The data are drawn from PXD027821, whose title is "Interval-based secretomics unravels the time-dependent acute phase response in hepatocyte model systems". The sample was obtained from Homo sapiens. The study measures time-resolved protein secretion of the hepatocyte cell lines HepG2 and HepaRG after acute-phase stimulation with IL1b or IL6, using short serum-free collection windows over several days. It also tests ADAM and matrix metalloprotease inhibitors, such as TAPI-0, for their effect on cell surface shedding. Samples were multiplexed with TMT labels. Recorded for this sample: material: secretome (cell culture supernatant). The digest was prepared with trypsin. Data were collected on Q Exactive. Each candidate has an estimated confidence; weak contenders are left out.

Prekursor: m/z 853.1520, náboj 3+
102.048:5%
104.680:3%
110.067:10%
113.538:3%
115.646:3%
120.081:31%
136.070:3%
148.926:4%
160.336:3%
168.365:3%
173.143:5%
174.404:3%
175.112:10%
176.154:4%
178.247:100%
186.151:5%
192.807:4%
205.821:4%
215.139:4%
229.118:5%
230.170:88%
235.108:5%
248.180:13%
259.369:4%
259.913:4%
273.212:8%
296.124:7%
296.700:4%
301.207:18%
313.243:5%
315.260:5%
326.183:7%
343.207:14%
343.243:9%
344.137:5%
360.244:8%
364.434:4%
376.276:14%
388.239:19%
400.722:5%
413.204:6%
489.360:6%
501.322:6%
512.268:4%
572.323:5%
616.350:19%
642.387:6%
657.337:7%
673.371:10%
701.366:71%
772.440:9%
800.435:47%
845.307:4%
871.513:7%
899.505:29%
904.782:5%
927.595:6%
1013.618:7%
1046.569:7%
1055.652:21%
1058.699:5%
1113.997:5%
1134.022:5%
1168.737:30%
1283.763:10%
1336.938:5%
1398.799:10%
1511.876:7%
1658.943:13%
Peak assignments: y_3+ +PAR at 343.207; y_6+ +NLK[TMT6plex] at 927.595; y_8+ +GA at 1055.652; y_9+ +I at 1168.737; y_10+ +D at 1283.763; y_10++ at 642.387; y_11+ +D at 1398.799; y_12+ +L at 1511.876; y_13+ +F at 1658.943; b_1+ +[TMT6plex]-A at 301.207; b_2+ +S at 388.239; b_4+ +PS at 572.323; b_5+ +E at 701.366; b_6+ +V at 800.435; b_7+ +V at 899.505; b_8+ +F at 1046.569; y_3-NH3+ at 326.183; a_1+ at 273.212; a_2+ at 360.244; a_5+ at 673.371; a_6+ at 772.440; a_7+ at 871.513; internal EV at 229.118; internal PSEV at 413.204; internal PSEVV at 512.268; F immonium at 120.081; tag ion at 230.170
Leading candidate: [TMT6plex]-ASPSEVVFLDDIGANLK[TMT6plex]PAR
P(correct): 99%
Mods: a TMT 6/10/11-plex tag on the N-terminus and a TMT 6/10/11-plex tag on K17
Intensity explained: 60%
Bonds covered: 13 of 19
Protein match: Bifunctional epoxide hydrolase 2 (EPHX2, P34913)
Protein positions: 175-194
Organism: Homo sapiens
Stretches of unproven order: P3-S4, G13-A14, N15-K17, P18-R20